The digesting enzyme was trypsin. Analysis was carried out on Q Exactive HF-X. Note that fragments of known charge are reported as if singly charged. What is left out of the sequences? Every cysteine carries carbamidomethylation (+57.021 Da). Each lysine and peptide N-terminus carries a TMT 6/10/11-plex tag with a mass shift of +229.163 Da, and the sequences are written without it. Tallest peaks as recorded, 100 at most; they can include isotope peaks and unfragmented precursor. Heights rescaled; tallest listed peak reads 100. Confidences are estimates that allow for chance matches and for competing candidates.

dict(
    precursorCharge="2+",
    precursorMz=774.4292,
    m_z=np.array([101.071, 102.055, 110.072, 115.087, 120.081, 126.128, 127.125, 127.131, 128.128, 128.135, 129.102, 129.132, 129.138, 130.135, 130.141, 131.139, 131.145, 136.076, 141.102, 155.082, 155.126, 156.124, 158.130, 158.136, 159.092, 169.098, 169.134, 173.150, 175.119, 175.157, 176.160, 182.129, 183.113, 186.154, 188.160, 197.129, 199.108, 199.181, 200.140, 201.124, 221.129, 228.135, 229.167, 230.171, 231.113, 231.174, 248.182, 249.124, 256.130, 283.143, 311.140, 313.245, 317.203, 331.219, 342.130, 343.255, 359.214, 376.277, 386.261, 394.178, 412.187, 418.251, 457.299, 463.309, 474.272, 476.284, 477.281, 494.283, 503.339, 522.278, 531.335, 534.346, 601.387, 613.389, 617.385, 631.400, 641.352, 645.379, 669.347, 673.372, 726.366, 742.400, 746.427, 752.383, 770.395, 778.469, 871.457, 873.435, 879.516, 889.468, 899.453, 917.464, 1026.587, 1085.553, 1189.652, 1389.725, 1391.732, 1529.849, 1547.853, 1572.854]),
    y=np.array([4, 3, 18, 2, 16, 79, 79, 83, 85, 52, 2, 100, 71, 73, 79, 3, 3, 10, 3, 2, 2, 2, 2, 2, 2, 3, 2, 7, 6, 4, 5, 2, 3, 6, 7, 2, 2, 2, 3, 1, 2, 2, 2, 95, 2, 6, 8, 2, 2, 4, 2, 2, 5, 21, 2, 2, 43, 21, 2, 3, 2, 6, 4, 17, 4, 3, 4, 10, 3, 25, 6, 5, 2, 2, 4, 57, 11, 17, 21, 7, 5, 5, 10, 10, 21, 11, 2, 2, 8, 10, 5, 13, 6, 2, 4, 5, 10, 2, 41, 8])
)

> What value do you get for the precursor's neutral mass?
That works out to 1546.844 Da: (m/z − 1.00728) × 2.

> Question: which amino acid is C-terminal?
Lysine (K)

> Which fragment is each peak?
376.28 → y1+
463.31 → y2+
534.35 → y3+
631.40 → y4+
778.47 → y5+
879.52 → y6+
1026.59 → y7+
1189.65 → y8+
359.21 → b1+
522.28 → b2+
669.35 → b3+
770.40 → b4+
917.46 → b5+
1085.55 → b7+
613.39 → y4-H2O+
752.38 → b4-H2O+
899.45 → b5-H2O+
331.22 → a1+
494.28 → a2+
641.35 → a3+
742.40 → a4+
889.47 → a5+
1547.85 → prec+
141.10 → internal-PA-CO
169.10 → internal-PA
221.13 → internal-FT-CO
231.11 → internal-FT-H2O
249.12 → internal-FT
256.13 → internal-PAS
283.14 → internal-YF-CO
311.14 → internal-YF
394.18 → internal-YFT-H2O
412.19 → internal-YFT
102.06 → imm(E)
120.08 → imm(F)
136.08 → imm(Y)
230.17 → intact tag
126.13 → tag reporter
127.13 → tag reporter
127.13 → tag reporter
128.13 → tag reporter
128.14 → tag reporter
129.13 → tag reporter
129.14 → tag reporter
130.14 → tag reporter
130.14 → tag reporter
131.14 → tag reporter
131.15 → tag reporter
231.17 → intact tag 13C

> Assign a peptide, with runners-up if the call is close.
  EYFTFPASK (high)

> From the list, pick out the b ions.
b1, b2, b3, b4, b5 and b7.

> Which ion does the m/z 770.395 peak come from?
It is b4+ at m/z 770.395: the first 4 residues (EYFT), charge 1+.

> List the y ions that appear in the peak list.
y1, y2, y3, y4, y5, y6, y7 and y8.

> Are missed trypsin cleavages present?
Missed cleavages: none.